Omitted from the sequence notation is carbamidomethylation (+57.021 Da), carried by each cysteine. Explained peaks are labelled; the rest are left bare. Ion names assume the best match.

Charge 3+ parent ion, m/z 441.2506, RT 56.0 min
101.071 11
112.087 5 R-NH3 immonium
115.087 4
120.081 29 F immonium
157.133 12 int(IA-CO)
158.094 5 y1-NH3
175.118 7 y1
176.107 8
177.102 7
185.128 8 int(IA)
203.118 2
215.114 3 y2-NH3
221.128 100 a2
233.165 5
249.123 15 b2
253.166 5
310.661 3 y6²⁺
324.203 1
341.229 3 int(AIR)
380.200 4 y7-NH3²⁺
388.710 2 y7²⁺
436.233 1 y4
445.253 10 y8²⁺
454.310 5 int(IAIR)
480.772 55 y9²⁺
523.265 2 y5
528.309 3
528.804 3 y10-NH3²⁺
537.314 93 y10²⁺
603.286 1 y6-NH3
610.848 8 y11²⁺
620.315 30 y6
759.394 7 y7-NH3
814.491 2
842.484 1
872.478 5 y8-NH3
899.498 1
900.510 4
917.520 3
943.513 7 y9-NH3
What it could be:
1) TFIAIRPSGFGR (almost certain)
Chemical formula: C61H96N18O15
Cleavages seen: 9 of 11
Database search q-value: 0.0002
Source protein: Uncharacterized protein (DPMN_031324, A0A9D4RH80)
Species: Dreissena polymorpha
Observed mass: 1320.730 Da
Stretches of unproven order: G9-G11

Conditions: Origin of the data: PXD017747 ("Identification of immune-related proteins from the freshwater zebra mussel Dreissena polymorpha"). The sample was obtained from Dreissena polymorpha. The peptides result from digestion with trypsin. Mass spectrometer: Q Exactive HF.